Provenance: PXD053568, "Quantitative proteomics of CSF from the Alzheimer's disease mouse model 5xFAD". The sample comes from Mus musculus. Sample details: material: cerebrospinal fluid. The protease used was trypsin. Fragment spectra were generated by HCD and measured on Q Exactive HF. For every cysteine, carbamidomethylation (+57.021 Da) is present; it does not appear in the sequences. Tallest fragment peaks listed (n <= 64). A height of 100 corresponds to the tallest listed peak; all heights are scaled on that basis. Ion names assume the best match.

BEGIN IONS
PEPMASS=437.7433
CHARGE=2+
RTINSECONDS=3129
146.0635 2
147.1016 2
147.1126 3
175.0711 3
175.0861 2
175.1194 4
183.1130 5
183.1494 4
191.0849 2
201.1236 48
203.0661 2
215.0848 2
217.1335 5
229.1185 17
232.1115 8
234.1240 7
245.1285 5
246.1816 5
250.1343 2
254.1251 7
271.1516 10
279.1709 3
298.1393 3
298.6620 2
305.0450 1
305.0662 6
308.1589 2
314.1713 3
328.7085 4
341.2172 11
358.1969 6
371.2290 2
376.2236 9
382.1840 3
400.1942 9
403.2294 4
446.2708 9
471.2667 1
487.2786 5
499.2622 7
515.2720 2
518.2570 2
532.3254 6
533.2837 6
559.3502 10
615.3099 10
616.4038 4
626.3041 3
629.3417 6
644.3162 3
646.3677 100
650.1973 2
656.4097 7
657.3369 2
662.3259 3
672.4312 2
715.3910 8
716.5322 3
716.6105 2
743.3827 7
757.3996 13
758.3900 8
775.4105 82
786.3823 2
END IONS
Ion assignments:
279.17 → y2 +FL
376.22 → y3 +P
532.33 → y4 +R
646.37 → y5 +N
775.41 → y6 +E
229.12 → b2 +VE
499.26 → b4 +NR
250.13 → b4²⁺
298.66 → b5²⁺ +P
743.38 → b6 +F
629.34 → y5-NH3
757.40 → y6-H2O
758.39 → y6-NH3
201.12 → a2
471.27 → a4
715.39 → a6
217.13 → int. PF-CO
245.13 → int. PF
271.15 → int. NR
382.18 → int. ENR-H2O
400.19 → int. ENR
515.27 → int. NRPF
Ranked matches:
- VENRPFL | 0.99
Error: +1.4 ppm
Cleavages seen: 6 of 6
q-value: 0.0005
Protein match: Neurotrimin (Ntm, Q99PJ0)
Position in protein: 271-277
Taxon: Mus musculus